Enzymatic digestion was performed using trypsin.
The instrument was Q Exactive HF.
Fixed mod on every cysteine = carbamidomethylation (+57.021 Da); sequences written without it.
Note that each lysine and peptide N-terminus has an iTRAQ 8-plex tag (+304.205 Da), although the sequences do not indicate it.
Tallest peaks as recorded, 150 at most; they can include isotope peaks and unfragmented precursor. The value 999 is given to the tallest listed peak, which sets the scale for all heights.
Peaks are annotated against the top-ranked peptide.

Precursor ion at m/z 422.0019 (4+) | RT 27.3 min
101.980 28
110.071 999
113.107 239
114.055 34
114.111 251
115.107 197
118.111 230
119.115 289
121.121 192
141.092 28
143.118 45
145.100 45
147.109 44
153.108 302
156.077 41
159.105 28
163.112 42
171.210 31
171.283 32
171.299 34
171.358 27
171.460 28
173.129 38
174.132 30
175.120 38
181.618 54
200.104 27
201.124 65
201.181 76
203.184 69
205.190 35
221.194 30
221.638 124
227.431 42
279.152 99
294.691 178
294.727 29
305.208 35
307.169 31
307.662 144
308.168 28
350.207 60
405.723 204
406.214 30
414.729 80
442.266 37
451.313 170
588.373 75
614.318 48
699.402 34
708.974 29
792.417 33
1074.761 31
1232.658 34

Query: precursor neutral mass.
Taking the proton mass 1.00728 off the m/z and then multiplying by 4 gives 1683.978 Da.

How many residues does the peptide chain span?
10 residues long.

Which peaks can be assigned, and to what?
451.313	y1 +K
588.373	y2 +H
294.691	y2(2+)
442.266	b1 +H
221.638	b1(2+)
279.152	b2(2+) +D
614.318	b3 +G
307.662	b3(2+)
414.729	b5(2+) +IT
405.723	b5-18(2+)
173.129	int(TV-28)
201.124	int(TV)
308.168	int(AVH)
110.071	imm. H
305.208	cleaved tag
113.107	reporter
114.111	reporter
115.107	reporter
118.111	reporter
119.115	reporter
121.121	reporter

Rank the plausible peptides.
HDGITVAVHK
Probability correct: 95%
Lower-ranked matches: n/a

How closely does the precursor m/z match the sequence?
With a calculated m/z of 422.0043, the error comes to -5.7 ppm.